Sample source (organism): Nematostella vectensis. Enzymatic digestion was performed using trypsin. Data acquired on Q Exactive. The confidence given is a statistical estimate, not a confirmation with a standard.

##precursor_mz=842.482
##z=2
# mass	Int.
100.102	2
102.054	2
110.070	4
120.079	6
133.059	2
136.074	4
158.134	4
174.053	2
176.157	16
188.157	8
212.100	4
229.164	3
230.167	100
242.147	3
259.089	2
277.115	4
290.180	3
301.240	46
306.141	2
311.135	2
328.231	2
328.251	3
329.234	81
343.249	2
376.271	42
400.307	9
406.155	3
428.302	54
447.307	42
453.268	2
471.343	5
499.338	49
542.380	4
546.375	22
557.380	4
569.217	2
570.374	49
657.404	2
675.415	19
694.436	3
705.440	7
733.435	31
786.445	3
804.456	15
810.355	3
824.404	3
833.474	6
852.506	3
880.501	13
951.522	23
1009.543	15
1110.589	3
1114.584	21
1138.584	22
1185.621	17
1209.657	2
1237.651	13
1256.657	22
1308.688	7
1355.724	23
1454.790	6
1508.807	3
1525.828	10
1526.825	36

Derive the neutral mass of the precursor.
Neutral mass = 2 × (m/z − 1.00728) = 1682.949 Da.

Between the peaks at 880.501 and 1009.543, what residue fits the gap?
The spacing of 129.042 matches glutamate (E), whose residue mass is 129.043.

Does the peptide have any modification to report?
Yes. Modification entry: a TMT 6/10/11-plex tag on the N-terminus and a TMT 6/10/11-plex tag on K11.

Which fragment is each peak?
376.271 y1+, 447.307 y2+, 546.375 y3+, 675.415 y4+, 804.456 y5+, 951.522 y6+, 1114.584 y7+, 1185.621 y8+, 1256.657 y9+, 1355.724 y10+, 329.234 b1+, 428.302 b2+, 499.338 b3+, 570.374 b4+, 733.435 b5+, 880.501 b6+, 1009.543 b7+, 1138.584 b8+, 1237.651 b9+, 1308.688 b10+, 657.404 y4-H2O+, 786.445 y5-H2O+, 301.240 a1+, 400.307 a2+, 471.343 a3+, 542.380 a4+, 705.440 a5+, 852.506 a6+, 1110.589 a8+, 1209.657 a9+, 833.474 precursor-H2O++, 242.147 int(VAA), 259.089 int(EE), 277.115 int(FE), 306.141 int(AAY), 311.135 int(YF), 406.155 int(FEE), 569.217 int(YFEE), 102.054 immonium E, 120.079 immonium F, 136.074 immonium Y, 230.167 tag ion

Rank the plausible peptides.
1. (tmt)-VVAAYFEEVAK(tmt) (almost certain, 99%)

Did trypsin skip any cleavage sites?
None were missed.

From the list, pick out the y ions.
y1, y2, y3, y4, y5, y6, y7, y8, y9 and y10.